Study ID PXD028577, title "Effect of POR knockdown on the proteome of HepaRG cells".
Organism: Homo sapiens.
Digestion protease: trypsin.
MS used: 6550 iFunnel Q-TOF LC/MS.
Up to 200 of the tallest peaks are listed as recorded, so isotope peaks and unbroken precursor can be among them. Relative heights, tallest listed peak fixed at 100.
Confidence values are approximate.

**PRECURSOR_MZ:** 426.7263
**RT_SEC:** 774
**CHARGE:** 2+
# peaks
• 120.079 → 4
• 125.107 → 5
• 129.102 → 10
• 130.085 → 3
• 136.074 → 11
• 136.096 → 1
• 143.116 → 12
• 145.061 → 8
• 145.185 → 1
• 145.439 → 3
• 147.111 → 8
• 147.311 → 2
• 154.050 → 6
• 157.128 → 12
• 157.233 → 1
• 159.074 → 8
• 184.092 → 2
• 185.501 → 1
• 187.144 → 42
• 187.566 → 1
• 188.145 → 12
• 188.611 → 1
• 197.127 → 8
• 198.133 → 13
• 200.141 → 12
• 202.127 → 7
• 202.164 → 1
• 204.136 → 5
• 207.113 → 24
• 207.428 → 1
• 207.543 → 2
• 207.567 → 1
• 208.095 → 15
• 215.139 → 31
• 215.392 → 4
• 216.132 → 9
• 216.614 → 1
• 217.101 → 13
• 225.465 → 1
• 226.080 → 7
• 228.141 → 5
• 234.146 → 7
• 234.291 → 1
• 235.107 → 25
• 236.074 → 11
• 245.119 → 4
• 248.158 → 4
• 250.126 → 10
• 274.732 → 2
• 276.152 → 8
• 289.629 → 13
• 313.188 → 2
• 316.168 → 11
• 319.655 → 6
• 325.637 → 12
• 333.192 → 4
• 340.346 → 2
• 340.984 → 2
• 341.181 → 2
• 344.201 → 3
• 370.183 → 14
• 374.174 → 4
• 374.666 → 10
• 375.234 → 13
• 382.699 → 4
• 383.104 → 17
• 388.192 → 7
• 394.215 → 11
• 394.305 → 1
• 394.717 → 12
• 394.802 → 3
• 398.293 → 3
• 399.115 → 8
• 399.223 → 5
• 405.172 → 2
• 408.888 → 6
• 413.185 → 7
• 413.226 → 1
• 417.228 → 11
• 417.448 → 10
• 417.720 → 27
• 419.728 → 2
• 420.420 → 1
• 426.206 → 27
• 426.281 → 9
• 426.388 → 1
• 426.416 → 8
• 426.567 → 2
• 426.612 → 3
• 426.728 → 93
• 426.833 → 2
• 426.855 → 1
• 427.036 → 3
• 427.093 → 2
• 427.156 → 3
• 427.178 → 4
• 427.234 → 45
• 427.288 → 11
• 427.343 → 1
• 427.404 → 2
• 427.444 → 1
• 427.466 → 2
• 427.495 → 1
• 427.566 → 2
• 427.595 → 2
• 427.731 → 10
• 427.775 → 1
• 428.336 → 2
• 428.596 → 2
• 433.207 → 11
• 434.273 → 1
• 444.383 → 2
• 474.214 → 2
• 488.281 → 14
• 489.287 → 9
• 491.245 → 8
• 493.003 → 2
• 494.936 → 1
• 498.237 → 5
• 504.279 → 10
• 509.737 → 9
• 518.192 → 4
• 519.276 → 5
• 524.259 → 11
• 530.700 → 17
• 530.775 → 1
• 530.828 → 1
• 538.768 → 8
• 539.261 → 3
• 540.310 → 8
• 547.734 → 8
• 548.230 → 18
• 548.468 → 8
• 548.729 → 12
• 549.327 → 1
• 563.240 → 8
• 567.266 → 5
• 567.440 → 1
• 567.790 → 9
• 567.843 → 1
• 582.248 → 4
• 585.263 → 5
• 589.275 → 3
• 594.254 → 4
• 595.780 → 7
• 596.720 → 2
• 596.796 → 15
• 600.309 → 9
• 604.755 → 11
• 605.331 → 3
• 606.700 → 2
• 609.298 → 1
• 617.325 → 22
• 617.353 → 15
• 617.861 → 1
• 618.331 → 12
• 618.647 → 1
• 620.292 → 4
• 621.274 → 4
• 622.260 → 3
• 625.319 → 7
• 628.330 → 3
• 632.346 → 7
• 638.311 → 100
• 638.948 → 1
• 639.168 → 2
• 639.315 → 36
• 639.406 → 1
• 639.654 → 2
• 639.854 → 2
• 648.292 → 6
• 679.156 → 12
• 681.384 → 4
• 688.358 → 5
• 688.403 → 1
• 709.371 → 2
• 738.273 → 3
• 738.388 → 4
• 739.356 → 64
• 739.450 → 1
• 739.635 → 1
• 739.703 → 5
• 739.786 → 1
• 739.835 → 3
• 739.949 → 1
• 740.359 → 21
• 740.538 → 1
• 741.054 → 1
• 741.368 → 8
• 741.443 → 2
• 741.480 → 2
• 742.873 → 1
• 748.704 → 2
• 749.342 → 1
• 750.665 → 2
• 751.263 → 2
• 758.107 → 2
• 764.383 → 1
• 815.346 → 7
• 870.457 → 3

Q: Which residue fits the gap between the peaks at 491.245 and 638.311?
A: Subtraction gives 147.066, which matches the residue mass of phenylalanine (F) (147.068).

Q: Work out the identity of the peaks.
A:
mz,ion
147.111,y1 +K
234.146,y2 +S
491.245,y4 +QE
638.311,y5 +F
319.655,y5²⁺
739.356,y6 +T
370.183,y6²⁺
215.139,b2 +IT
129.102,y1-H2O
130.085,y1-NH3
216.132,y2-H2O
474.214,y4-NH3
620.292,y5-H2O
621.274,y5-NH3
197.127,b2-H2O
344.201,b3-H2O
187.144,a2
417.720,parent-H2O²⁺
426.728,parent²⁺
405.172,internal-FQE
120.079,Imm-F
188.145,a2+i
639.315,y5+i

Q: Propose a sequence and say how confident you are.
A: ITFQESK - probable

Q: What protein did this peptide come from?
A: Omega-amidase NIT2 (NIT2, Q9NQR4), residues 124 to 130.

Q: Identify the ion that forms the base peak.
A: Peak at m/z 638.311, assigned y5: the last 5 residues (FQESK), charge 1+.

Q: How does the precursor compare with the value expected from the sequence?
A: Using the theoretical m/z of 426.7267, one obtains an error of -1.0 ppm.